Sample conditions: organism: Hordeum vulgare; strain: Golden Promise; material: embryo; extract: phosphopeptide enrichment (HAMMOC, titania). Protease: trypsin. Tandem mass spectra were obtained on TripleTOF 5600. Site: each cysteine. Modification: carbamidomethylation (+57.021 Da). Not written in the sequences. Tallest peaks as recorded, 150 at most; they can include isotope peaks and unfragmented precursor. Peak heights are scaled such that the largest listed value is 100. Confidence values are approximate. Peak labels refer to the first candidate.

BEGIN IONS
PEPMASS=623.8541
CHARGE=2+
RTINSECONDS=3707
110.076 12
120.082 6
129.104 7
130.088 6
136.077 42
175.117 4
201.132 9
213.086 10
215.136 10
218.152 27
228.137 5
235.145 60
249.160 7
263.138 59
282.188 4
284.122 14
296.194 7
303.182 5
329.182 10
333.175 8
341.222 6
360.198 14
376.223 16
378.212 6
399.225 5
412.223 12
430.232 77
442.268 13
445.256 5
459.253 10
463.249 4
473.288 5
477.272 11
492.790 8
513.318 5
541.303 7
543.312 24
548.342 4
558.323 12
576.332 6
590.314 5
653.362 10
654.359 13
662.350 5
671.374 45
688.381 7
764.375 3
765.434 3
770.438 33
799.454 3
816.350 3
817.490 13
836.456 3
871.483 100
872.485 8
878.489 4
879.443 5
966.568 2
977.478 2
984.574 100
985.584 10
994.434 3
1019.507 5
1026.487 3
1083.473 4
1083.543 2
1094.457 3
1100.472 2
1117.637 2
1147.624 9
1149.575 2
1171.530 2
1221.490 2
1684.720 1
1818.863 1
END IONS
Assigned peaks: 130.088 (y1-NH3); 136.077 (imm. Y); 213.086 (internal PD); 218.152 (y2); 235.145 (a2); 263.138 (b2); 284.122 (internal PDA); 329.182 (internal TVQ); 333.175 (y3); 376.223 (b3); 412.223 (y4-H2O); 430.232 (y4); 442.268 (internal ITVQ); 459.253 (b4-H2O); 477.272 (b4); 492.790 (y9 2+); 543.312 (y5); 548.342 (a5); 558.323 (b5-H2O); 576.332 (b5); 653.362 (y6-H2O); 654.359 (y6-NH3); 671.374 (y6); 770.438 (y7); 817.490 (b7); 871.483 (y8); 872.485 (y8 iso1); 966.568 (y9-H2O); 984.574 (y9); 985.584 (y9 iso1); 1147.624 (y10)
Peptide candidates:
* VYITVQLPDAK, 0.99
Modifications: none
Mass error: -2.6 ppm
Bond coverage: 9 of 10
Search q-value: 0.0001
Order taken from the database: A10-K11